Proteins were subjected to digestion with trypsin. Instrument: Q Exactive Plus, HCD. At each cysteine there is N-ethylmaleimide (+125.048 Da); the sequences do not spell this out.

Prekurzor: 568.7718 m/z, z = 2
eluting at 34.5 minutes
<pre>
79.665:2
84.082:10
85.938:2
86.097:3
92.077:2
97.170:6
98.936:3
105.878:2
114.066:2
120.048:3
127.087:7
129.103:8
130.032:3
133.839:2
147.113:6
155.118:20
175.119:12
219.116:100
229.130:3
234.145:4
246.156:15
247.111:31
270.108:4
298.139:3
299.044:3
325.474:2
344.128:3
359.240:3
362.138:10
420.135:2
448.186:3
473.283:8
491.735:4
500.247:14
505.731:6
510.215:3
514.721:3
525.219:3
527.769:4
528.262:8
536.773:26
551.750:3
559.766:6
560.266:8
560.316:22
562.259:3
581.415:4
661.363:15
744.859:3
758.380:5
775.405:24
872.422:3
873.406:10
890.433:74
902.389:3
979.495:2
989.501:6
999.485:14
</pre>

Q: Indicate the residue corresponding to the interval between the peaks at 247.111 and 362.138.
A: For a gap of 115.027, the match is aspartate (D), with residue mass 115.027.

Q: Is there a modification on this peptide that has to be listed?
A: Yes, oxidation on M1.

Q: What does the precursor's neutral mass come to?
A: 1135.529 Da, which is the difference m/z − 1.00728 multiplied by 2.

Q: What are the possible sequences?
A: M(ox)VDNTSNIAR (prob. 0.99)

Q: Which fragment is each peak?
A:
- y1+, 175.119
- y2+, 246.156
- y3+, 359.240
- y4+, 473.283
- y5+, 560.316
- y6+, 661.363
- y7+, 775.405
- y8+, 890.433
- y9+, 989.501
- b2+, 247.111
- b3+, 362.138
- y2-NH3+, 229.130
- y7-NH3+, 758.380
- y8-H2O+, 872.422
- y8-NH3+, 873.406
- b3-CH4SO+, 298.139
- b3-H2O+, 344.128
- a1+, 120.048
- a2+, 219.116
- parent-CH4SO++, 536.773
- parent-H2O++, 559.766
- Imm-L/I, 86.097
- parent-H2O++ isotope, 560.266

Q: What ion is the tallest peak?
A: mz=219.116; ion=a2+; description=the first 2 residues (MV), charge 1+, minus CO